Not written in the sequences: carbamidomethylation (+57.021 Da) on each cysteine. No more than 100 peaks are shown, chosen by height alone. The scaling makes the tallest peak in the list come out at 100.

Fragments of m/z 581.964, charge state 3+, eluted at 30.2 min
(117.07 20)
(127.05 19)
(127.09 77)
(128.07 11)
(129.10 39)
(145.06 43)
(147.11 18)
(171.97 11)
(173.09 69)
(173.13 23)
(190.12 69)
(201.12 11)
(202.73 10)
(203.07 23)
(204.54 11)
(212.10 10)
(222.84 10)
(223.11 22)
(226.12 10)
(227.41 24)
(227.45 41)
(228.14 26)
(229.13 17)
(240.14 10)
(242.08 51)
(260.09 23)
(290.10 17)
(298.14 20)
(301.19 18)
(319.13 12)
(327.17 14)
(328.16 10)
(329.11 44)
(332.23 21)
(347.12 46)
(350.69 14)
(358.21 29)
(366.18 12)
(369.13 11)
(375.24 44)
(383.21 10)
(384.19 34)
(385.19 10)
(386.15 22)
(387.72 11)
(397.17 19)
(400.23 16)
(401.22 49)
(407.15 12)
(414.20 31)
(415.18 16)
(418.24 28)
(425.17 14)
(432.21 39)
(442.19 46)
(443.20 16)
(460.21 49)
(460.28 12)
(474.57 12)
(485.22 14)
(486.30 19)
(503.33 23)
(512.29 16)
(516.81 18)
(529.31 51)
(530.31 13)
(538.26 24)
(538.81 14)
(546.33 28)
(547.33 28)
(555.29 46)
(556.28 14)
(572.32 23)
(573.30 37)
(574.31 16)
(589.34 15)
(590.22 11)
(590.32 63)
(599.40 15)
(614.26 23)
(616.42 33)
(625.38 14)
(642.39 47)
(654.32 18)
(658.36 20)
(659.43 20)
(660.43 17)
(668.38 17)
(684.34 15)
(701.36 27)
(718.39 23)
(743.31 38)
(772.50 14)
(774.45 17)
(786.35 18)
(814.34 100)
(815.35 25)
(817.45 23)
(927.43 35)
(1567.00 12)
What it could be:
* CPQVEEAIVQSGQK(+43.01)K [80%]
* CPQVEEAIVQSGQKK(+43.01) [5%]
These differ only in where the modification sits.
Neutral mass: 1742.870 Da
Ion assignments, assuming the first:
- 814.34: b7
- 590.32: y5
- 129.10: y1-H2O
- 743.31: b6
- 573.30: y5-NH3
- 927.43: b8
- 701.36: y6-NH3
- 815.35: b7 isotope
- 718.39: y6
- 572.32: y5-H2O
- 614.26: b5
- 817.45: y7
- 386.15: b3
- 147.11: y1
- 301.19: y2-NH3
- 786.35: a7
- 574.31: y5-NH3 isotope
- 400.23: y7-H2O++
- 350.69: y6-H2O++
- 485.22: b4
- 369.13: b3-NH3

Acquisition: The sample comes from Homo sapiens. The sample: strain: HEK293T; material: cells; genotype: nuclear polyG-EGFP overexpression; treatment: transfection with polyG-EGFP plasmid; time: 48 hours post transfection; extract: purified sarcosyl-insoluble inclusion fraction. Cleavage enzyme: trypsin. Measured on timsTOF Pro (HCD).